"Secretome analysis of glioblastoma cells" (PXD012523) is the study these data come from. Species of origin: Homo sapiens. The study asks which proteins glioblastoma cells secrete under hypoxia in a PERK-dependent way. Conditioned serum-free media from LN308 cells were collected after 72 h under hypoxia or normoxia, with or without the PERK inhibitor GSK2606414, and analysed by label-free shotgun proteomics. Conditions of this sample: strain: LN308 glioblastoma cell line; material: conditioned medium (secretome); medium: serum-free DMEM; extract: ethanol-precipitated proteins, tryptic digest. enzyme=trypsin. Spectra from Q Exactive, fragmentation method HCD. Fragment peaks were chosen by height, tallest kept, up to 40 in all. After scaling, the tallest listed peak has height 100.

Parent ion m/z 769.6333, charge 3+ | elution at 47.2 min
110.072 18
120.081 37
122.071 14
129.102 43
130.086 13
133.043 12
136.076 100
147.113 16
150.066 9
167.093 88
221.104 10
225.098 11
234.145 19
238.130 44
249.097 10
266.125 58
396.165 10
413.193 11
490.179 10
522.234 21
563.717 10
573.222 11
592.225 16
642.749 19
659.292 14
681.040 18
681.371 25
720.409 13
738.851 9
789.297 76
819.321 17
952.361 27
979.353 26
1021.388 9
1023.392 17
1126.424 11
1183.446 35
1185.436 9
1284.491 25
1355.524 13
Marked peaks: 110.072: H immonium | 120.081: F immonium | 129.102: y1-H2O | 130.086: y1-NH3 | 133.043: C(cam) immonium | 136.076: Y immonium | 147.113: y1 | 167.093: a1 | 234.145: y2 | 238.130: a2 | 266.125: b2 | 413.193: b3 | 490.179: y7^2 | 522.234: y4 | 563.717: y8^2 | 573.222: b4 | 592.225: y9^2 | 642.749: y10^2 | 659.292: y5 | 789.297: b6 | 819.321: y6 | 952.361: b7 | 979.353: y7 | 1021.388: y16^2 | 1023.392: b8 | 1126.424: y8 | 1183.446: y9 | 1284.491: y10 | 1355.524: y11
Best hit: [Carbamidomethyl]-HAFC[Carbamidomethyl]TDYATGFC[Carbamidomethyl]C[Carbamidomethyl]HC[Carbamidomethyl]QSK, weak; H[Carbamidomethyl]AFC[Carbamidomethyl]TDYATGFC[Carbamidomethyl]C[Carbamidomethyl]HC[Carbamidomethyl]QSK, very weak
Localization is not certain.
Neutral mass: 2305.878 Da